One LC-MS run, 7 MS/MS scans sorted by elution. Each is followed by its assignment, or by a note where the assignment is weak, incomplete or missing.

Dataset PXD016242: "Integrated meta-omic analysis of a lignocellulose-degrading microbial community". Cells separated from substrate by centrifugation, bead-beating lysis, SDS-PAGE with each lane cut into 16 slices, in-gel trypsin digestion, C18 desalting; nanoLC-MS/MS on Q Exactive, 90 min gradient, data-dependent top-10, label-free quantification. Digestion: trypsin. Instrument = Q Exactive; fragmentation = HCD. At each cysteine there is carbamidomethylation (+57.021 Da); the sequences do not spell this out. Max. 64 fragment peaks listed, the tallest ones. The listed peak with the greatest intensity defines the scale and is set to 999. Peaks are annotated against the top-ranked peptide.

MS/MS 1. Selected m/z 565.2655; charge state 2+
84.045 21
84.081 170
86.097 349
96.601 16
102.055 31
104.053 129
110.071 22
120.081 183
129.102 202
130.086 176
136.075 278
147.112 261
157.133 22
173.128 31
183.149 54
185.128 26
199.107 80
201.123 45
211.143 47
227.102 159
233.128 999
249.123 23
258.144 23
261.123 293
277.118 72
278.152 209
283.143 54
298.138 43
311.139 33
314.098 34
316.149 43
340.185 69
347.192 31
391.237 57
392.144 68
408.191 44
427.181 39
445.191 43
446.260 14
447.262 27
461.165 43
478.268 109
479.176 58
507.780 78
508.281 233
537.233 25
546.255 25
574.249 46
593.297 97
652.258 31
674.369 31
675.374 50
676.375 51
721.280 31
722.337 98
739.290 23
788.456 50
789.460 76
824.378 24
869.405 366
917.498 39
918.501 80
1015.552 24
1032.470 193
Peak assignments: {"y1+": 147.112, "y2+": 278.152, "y3+": 391.237, "y4+": 478.268, "y5+": 593.297, "y6+": 722.337, "y7+": 869.405, "y8+": 1032.470, "b2+": 261.123, "b3+": 408.191, "b4+": 537.233, "b5+": 652.258, "b6+": 739.290, "y1-H2O+": 129.102, "y1-NH3+": 130.086, "b6-H2O+": 721.280, "a2+": 233.128, "int SL-CO": 173.128, "int SL": 201.123, "int FE-CO": 249.123, "int FE": 277.118, "int YF-CO": 283.143, "int DSL-H2O": 298.138, "int YF": 311.139, "int DSL": 316.149, "int FED": 392.144, "int EDSL": 445.191, "int FEDS": 479.176, "immonium E-H2O": 84.045, "immonium K-NH3": 84.081, "immonium L/I": 86.097, "immonium E": 102.055, "immonium M": 104.053, "immonium F": 120.081, "immonium Y": 136.075}
Peptide call: PYFEDSLMK (firm)
PTMs: none | Explained intensity: 76% | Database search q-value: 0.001 | Termini: one end was not made by the enzyme | Order taken from the database: none

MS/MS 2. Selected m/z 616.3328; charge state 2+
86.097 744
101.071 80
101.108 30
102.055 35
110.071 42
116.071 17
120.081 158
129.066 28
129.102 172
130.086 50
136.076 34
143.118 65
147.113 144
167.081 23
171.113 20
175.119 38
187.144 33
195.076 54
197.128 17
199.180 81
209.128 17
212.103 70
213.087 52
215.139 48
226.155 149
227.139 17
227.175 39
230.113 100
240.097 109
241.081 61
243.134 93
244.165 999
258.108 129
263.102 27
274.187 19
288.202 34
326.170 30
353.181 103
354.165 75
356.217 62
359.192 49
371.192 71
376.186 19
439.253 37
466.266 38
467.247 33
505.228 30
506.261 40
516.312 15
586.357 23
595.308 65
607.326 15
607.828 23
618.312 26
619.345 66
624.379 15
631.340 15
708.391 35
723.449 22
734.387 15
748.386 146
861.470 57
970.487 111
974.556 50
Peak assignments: no assignments
Peptide call: no peptide assigned

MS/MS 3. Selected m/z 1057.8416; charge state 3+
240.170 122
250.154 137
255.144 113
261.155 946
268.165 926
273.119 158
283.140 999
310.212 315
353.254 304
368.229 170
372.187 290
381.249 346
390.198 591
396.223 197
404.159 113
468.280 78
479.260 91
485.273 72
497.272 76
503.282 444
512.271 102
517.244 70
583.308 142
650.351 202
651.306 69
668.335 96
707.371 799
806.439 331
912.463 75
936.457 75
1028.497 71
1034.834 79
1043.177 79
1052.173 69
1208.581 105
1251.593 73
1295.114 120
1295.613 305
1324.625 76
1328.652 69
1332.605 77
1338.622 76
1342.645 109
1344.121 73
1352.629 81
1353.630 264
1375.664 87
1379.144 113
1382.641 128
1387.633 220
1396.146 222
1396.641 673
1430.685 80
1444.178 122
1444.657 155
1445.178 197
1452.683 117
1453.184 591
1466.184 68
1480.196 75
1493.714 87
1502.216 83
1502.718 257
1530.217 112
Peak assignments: no assignments
Peptide call: unidentified

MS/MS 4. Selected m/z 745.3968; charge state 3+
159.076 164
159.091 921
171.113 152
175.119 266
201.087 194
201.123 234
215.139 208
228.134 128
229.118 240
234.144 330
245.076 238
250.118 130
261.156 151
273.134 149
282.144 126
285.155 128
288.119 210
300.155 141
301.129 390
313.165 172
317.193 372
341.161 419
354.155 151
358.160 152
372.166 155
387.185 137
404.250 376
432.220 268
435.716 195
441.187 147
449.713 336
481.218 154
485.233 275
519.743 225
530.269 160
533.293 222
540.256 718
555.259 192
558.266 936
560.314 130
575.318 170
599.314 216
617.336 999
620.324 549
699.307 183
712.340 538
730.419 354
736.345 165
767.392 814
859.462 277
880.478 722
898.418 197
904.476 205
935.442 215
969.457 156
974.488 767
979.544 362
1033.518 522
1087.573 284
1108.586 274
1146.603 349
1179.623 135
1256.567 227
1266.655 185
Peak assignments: {"y1+": 175.119, "y3+": 317.193, "y4+": 432.220, "y5+": 560.314, "y6+": 617.336, "y7+": 730.419, "y8+": 859.462, "y9+": 974.488, "y10+": 1087.573, "b5+": 575.318, "b8+": 904.476, "b9+": 1033.518, "b10+": 1146.603, "int EIG-H2O": 282.144, "int EIG": 300.155, "int LDE": 358.160}
Peptide call: KGEFLTLDELIDEIGKDAAR picked at isotope +1 (firm)
PTMs: none | Explained intensity: 28% | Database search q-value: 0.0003 | Order taken from the database: K1-L5, T6-D8

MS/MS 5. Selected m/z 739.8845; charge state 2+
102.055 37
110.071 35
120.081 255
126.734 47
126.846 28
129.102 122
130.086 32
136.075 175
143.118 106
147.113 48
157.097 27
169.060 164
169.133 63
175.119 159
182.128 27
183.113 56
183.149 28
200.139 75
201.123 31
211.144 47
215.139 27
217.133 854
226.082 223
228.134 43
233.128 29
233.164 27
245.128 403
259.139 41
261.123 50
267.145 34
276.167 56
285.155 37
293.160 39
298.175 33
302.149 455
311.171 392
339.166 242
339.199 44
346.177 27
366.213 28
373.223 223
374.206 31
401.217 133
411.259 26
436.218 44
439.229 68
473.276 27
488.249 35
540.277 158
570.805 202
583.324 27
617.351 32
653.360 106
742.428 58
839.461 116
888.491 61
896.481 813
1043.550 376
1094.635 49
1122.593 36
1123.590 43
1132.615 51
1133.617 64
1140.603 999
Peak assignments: {"y1+": 175.119, "y2+": 276.167, "y3+": 439.229, "y4+": 540.277, "y5+": 653.360, "y7+": 839.461, "y8+": 896.481, "y9+": 1043.550, "y10+": 1140.603, "y10++": 570.805, "b2+": 169.060, "b3+": 226.082, "b4+": 339.166, "b5+": 436.218, "y2-NH3+": 259.139, "y10-H2O+": 1122.593, "a4+": 311.171, "int GV-CO": 129.102, "int GV": 157.097, "int SI-H2O": 183.113, "int IP-CO": 183.149, "int SI": 201.123, "int IP": 211.144, "int IT": 215.139, "int PF-CO": 217.133, "int PF": 245.128, "int PFG": 302.149, "int PFGV": 401.217, "int PFGVS": 488.249, "immonium F": 120.081, "immonium Y": 136.075, "y10-H2O+ isotope": 1123.590}
Peptide call: AN(-nh3)GIPFGVSITYTR (fair)

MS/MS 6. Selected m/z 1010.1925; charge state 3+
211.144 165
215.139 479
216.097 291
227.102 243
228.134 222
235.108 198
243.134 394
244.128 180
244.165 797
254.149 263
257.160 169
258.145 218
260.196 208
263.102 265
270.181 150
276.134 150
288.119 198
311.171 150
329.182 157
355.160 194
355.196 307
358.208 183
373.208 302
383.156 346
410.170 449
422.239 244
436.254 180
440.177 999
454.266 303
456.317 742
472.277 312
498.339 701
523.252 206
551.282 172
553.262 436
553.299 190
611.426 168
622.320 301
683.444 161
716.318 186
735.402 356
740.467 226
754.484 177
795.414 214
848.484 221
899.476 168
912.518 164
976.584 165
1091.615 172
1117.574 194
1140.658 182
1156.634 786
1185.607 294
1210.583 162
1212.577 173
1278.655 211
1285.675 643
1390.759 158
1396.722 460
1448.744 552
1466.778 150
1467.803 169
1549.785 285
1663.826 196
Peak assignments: {"y3+": 422.239, "y4+": 551.282, "y5+": 622.320, "y6+": 735.402, "y7+": 848.484, "y8+": 976.584, "y9+": 1091.615, "y12+": 1390.759, "y22++": 1185.607, "y23++": 1278.655, "b4+": 373.208, "b5+": 472.277, "b7+": 795.414, "y2-H2O+": 257.160, "y2-NH3+": 258.145, "b3-H2O+": 254.149, "b4-H2O+": 355.196, "b5-H2O+": 454.266, "a3+": 244.165, "int GLG": 228.134, "int GLGT": 329.182}
Peptide call: GTITVWHGWGLGTAEADALDKIIAEFQK picked at isotope +1 (good)
PTMs: none | Explained intensity: 30% | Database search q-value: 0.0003 | Order taken from the database: G1-T4, G8-A16, D17-L19, F26-K28

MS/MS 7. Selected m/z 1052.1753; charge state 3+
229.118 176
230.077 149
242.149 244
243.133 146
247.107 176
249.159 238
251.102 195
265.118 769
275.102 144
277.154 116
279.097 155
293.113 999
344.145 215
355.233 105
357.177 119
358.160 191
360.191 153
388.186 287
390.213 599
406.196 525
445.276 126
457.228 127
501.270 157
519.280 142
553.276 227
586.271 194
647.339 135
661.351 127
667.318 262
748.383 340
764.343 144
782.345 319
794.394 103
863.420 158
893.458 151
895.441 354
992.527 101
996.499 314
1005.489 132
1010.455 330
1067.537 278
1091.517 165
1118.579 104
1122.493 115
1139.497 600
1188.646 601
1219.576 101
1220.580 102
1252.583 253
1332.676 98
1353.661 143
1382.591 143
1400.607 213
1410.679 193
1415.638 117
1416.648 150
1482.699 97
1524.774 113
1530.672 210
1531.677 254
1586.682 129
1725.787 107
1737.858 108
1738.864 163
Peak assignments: {"y3+": 390.213, "y4+": 553.276, "y5+": 667.318, "y6+": 782.345, "y8+": 1010.455, "y9+": 1139.497, "y10+": 1252.583, "y11+": 1415.638, "y12+": 1530.672, "b2+": 293.113, "b3+": 406.196, "b4+": 519.280, "b5+": 647.339, "b11+": 1410.679, "b14+": 1737.858, "y14-NH3+": 1725.787, "b2-H2O+": 275.102, "b3-H2O+": 388.186, "b4-H2O+": 501.270, "a2+": 265.118, "int LD": 229.118, "int DN": 230.077, "int LQ": 242.149, "int IE": 243.133, "int YI-CO": 249.159, "int DY-CO": 251.102, "int YI": 277.154, "int DY": 279.097, "int DID": 344.145, "int ILQ": 355.233, "int QLD": 357.177, "int EDL": 358.160, "int EDLV": 457.228, "y11+ isotope": 1416.648, "y12+ isotope": 1531.677, "b14+ isotope": 1738.864}
Peptide call: EYILQLDYKEDLVDYIEDIDNYWGK picked at isotope +2 (firm)
PTMs: none | Explained intensity: 65% | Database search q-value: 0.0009 | Order taken from the database: E1-Y2, L6-D11, L12-V13, D18-I19, W23-K25